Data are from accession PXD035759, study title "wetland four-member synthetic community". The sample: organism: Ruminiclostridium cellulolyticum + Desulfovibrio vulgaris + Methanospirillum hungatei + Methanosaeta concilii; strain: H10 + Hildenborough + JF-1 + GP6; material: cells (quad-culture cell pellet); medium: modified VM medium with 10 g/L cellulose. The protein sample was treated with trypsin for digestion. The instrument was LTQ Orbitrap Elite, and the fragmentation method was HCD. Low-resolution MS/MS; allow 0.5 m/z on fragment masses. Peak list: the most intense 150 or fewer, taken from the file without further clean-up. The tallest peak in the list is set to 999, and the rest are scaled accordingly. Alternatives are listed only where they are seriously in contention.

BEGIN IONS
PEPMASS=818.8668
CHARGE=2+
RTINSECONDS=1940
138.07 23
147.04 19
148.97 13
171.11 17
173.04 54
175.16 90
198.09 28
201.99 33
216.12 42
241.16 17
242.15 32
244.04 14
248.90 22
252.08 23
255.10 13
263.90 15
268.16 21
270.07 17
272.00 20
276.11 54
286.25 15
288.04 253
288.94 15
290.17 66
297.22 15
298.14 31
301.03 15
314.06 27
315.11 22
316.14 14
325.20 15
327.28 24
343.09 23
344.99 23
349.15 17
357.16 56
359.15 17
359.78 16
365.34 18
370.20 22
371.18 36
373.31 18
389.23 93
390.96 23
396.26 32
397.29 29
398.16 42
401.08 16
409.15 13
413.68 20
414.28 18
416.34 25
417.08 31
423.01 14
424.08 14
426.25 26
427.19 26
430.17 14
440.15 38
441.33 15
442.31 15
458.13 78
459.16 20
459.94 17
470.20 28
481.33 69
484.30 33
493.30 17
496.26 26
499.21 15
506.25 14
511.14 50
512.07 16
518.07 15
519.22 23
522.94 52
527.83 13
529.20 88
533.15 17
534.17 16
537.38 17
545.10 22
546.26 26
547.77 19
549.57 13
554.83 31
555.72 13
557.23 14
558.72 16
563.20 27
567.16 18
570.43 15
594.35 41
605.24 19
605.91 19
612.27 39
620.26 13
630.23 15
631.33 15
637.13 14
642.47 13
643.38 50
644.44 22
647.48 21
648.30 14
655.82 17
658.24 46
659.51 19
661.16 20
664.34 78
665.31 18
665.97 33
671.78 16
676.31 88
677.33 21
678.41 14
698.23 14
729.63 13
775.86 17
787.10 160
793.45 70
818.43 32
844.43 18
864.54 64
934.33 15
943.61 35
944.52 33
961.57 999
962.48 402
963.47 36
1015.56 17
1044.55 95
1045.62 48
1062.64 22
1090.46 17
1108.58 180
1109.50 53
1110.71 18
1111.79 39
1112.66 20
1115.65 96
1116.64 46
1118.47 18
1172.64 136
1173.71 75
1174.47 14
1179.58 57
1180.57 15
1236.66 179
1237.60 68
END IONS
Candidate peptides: {"DGDLGAM(ox)PAEQFVDR": "99%"}
Chemical formula: C68H105N19O26S; Matched intensity: 49%; Protein match: Threonine--tRNA ligase (thrS, B8I1C9); Location: 621-635; Taxon: Ruminiclostridium cellulolyticum; Stretches of unproven order: D1-G2, Q11-F12
Matched peaks: 961.57 is y8; 962.48 is y8+i; 288.04 is b3; 1108.58 is y9; 1236.66 is y11; 389.23 is y3; 175.16 is y1; 676.31 is b7; 529.20 is b6; 458.13 is b5; 664.34 is y5; 793.45 is y6; 1237.60 is y11+i; 290.17 is y2; 864.54 is y7; 1179.58 is y10; 173.04 is b2; 1109.50 is y9+i; 658.24 is b7-H2O; 440.15 is b5-H2O; 554.83 is y9²⁺; 677.33 is b7+i; 459.16 is b5+i; 665.31 is y5+i; 1180.57 is y10+i; 441.33 is b5-H2O+i